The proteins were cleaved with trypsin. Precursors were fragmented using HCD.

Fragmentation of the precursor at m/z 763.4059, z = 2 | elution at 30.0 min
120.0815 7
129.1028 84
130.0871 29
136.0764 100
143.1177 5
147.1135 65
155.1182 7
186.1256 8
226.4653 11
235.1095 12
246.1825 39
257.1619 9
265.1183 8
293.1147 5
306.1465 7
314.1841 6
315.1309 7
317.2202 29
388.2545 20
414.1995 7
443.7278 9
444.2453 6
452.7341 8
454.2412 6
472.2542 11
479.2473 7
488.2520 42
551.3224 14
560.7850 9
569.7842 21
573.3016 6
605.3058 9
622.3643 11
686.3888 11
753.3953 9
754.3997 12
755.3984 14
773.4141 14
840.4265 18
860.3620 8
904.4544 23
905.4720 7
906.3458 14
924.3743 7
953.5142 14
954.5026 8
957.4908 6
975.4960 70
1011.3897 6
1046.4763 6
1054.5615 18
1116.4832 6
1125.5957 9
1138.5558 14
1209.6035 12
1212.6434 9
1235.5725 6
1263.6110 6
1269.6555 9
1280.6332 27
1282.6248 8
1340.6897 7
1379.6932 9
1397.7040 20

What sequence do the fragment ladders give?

The uncharged mass of the precursor at m/z 763.4059 (2+) is 1524.797 Da.

y ions: C-terminus first, starting mass water plus a proton (19.018):
y1 147.1135: +128.0957 = K
y2 246.1825: +99.0690 = V
y3 317.2202: +71.0377 = A
y4 388.2545: +71.0343 = A
y5 551.3224: +163.0679 = Y
y6 622.3643: +71.0419 = A
y7 753.3953: +131.0310 = M
y8 840.4265: +87.0312 = S
y9 953.5142: +113.0877 = L/I
y10 1054.5615: +101.0473 = T
y11 1125.5957: +71.0342 = A
y12 1212.6434: +87.0477 = S
y13 1269.6555: +57.0121 = G
y14 1340.6897: +71.0342 = A
y15 1397.7040: +57.0143 = G
Spacing between the final y ion and MH+: 128.10 = K

Stepping through the b ions from the N-terminus, beginning from a proton (1.007):
b2 186.1256: +185.1183 = a gap that could be G + K
b3 257.1619: +71.0363 = A
b4 314.1841: +57.0222 = G
b6 472.2542: +158.0701 = a gap that could be A + S, or G + T
b7 573.3016: +101.0474 = T
b8 686.3888: +113.0872 = L/I
b9 773.4141: +87.0253 = S
b10 904.4544: +131.0403 = M
b11 975.4960: +71.0416 = A
b12 1138.5558: +163.0598 = Y
b13 1209.6035: +71.0477 = A
b14 1280.6332: +71.0297 = A
b15 1379.6932: +99.0600 = V
Delta (MH+ - H2O - last b): 128.10 = K

Matched peptide: KGAGSATLSMAYAAVK. Calculated mass: 1524.797 Da. Note that the steps do not separate L from I.

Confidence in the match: confident
Labelled peaks: 136.08 -> imm(Y) | 129.10 -> y1-H2O | 975.50 -> b11 | 147.11 -> y1 | 488.25 -> b11^2 | 246.18 -> y2 | 130.09 -> y1-NH3 | 317.22 -> y3 | 1280.63 -> b14 | 904.45 -> b10 | 569.78 -> b12^2 | 388.25 -> y4 | 1397.70 -> y15 | 1054.56 -> y10 | 840.43 -> y8 | 773.41 -> b9 | 953.51 -> y9 | 755.40 -> b9-H2O | 551.32 -> y5 | 1138.56 -> b12 | 235.11 -> internal AY | 754.40 -> precursor-H2O^2 | 1209.60 -> b13 | 472.25 -> b6 | 622.36 -> y6 | 686.39 -> b8 | 1125.60 -> y11 | 443.73 -> b10-H2O^2 | 605.31 -> b13^2 | 560.79 -> b12-H2O^2 | 1212.64 -> y12 | 1269.66 -> y13 | 257.16 -> b3 | 1379.69 -> b15 | 753.40 -> y7 | 186.13 -> b2 | 452.73 -> b10^2 | 306.15 -> internal AYA | 479.25 -> b11-H2O^2 | 1340.69 -> y14 | 573.30 -> b7 | 957.49 -> b11-H2O | 454.24 -> b6-H2O | 1263.61 -> b14-NH3 | 314.18 -> b4